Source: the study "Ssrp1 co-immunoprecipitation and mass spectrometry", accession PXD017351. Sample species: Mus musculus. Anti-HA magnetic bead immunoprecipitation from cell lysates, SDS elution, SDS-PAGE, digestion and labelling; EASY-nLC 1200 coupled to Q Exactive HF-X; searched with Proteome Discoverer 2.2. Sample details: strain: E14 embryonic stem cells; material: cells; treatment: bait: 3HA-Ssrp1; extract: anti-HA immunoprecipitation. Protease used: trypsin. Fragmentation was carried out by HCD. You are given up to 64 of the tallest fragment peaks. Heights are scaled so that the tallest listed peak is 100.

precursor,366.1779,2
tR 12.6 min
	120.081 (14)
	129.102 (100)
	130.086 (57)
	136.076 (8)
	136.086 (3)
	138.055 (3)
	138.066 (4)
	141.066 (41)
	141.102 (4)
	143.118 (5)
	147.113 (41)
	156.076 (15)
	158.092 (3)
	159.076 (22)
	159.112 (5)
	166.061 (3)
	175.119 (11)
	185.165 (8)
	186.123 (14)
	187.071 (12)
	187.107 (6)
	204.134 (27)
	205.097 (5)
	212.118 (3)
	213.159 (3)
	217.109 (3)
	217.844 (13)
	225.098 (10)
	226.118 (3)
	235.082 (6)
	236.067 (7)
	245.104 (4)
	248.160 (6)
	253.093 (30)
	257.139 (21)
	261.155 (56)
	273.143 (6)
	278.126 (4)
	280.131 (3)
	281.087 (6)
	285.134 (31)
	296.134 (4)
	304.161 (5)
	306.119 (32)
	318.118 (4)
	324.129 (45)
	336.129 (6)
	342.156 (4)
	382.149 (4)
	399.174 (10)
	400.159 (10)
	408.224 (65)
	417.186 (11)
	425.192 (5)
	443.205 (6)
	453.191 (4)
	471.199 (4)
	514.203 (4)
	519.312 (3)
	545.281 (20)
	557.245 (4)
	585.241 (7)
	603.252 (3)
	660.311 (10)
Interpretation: ADHFGGK
Confidence: moderate, 70%
Not ruled out: none
Observed mass: 730.341 Da
Fragment annotation: 120.081 is immonium F | 129.102 is y1-18 | 130.086 is y1-17 | 147.113 is y1 | 159.076 is a2 | 186.123 is y2-18 | 187.071 is b2 | 187.107 is y2-17 | 204.134 is y2 | 205.097 is internal-FG | 225.098 is internal-DH-28 | 253.093 is internal-DH | 257.139 is internal-HF-28 | 261.155 is y3 | 273.143 is y5^2 | 285.134 is internal-HF | 296.134 is a3 | 306.119 is b3-18 | 324.129 is b3 | 342.156 is internal-HFG | 399.174 is internal-HFGG | 400.159 is internal-DHF | 408.224 is y4 | 443.205 is a4 | 453.191 is b4-18 | 471.199 is b4 | 545.281 is y5 | 557.245 is a6 | 585.241 is b6 | 660.311 is y6